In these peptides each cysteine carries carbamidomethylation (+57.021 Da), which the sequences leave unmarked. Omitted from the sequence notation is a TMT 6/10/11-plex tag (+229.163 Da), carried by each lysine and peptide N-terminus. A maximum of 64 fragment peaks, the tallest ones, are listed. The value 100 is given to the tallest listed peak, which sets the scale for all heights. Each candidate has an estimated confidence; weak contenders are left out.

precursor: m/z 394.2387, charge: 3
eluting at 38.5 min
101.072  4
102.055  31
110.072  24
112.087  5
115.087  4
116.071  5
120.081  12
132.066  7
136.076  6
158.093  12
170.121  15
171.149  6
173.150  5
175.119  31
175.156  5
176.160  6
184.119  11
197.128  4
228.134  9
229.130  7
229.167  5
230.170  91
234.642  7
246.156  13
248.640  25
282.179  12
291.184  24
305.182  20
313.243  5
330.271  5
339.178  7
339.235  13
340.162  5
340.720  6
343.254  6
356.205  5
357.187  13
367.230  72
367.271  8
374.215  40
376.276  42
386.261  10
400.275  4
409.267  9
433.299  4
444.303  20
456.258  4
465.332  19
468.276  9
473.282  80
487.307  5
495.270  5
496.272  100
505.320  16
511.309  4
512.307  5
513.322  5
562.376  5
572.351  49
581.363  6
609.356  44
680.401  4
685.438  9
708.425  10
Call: HELVVQAR (99%)
Modified residues: only the fixed ones; Formula: C49[13C]4H90N15[15N]O14; Backbone bonds with an ion: 7 of 7; Measured neutral mass: 1179.694 Da; Termini: one end was not made by the enzyme
Ions assigned:
immonium Q 101.072
immonium E 102.055
immonium H 110.072
immonium R-NH3 112.087
y1-NH3 158.093
y1 175.119
b1^2+ 184.119
int VQ 228.134
y2-NH3 229.130
cleaved tag 230.170
y2 246.156
b2^2+ 248.640
b3^2+ 305.182
a1 339.235
y3-H2O 356.205
y3-NH3 357.187
b1 367.230
y3 374.215
y4-NH3 456.258
b6^2+ 468.276
y4 473.282
b2 496.272
y5 572.351
a3 581.363
b3 609.356
y6 685.438
b4 708.425

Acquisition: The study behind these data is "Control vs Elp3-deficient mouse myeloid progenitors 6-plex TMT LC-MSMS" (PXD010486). organism=Mus musculus. Sample details: material: bone marrow myeloid progenitor cells (Lineage- Sca1- Kit+); genotypes mixed: control (Elp3 floxed) and Elp3-deficient (Elp3 floxed vav-iCre), 3 each. Digestion protease: trypsin. What were the spectra measured on? Q Exactive.